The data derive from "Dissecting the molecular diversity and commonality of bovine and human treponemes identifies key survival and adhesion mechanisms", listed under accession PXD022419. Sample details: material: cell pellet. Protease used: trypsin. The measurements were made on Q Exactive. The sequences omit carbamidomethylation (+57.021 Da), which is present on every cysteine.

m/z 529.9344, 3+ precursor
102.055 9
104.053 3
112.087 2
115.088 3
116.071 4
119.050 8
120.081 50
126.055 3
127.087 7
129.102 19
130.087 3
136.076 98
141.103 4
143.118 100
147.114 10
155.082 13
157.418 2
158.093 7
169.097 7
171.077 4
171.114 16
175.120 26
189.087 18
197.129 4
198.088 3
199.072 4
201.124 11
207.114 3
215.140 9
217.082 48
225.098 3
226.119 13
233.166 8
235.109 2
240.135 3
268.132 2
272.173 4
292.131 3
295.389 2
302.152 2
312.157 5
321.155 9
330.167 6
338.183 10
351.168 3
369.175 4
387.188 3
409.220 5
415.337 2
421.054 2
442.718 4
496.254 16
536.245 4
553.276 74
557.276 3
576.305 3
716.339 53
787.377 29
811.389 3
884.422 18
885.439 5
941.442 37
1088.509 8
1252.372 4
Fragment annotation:
a2	143.118
imm Y	136.076
y5	553.276
y6	716.339
imm F	120.081
int(SE)	217.082
y7	787.377
y1	175.120
int(SE-CO)	189.087
y8	884.422
y4	496.254
b2	171.114
int(GP)	155.082
int(GPA)	226.119
int(IS)	201.124
y2	338.183
imm E	102.055
y2-NH3	321.155
int(PA)	169.097
int(GP-CO)	127.087
y1-NH3	158.093
int(ISE)	330.167
y3	409.220
int(ISE-H2O)	312.157
b4-H2O	369.175
y8++	442.718
int(SE-H2O)	199.072
int(PA-CO)	141.103
y5-NH3	536.245
b4	387.188
b3-H2O	240.135
int(AYG)	292.131
int(AY-CO)	207.114
int(FGP)	302.152
int(AY)	235.109
imm R-NH3	112.087
Leading candidate: GISELFGPAYGSAYR (prob. 0.99)
Molecular formula: C73H106N18O22; Error: +5.3 ppm; Intensity explained: 81%; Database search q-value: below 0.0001; From protein: Glycogen synthase (glgA, A0A0B7GT63); Location: 312-326; Order not fixed by the main ion series: G1-I2, S3-E4, L5-G7